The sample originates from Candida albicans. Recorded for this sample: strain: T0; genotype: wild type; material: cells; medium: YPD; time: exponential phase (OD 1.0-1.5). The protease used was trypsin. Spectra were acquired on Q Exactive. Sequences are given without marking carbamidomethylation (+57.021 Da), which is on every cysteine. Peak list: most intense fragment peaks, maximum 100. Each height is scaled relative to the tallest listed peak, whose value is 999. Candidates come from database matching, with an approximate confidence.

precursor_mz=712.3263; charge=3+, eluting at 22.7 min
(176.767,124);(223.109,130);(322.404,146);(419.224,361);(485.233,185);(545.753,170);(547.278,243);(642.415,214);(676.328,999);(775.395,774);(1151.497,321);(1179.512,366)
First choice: INTHPNSSDGSSYVEQGNTK [60%]; or something unlisted [40%]
Labelled peaks:
y4	419.224
y5	547.278
y6	676.328
y7	775.395
b12-H2O	1179.512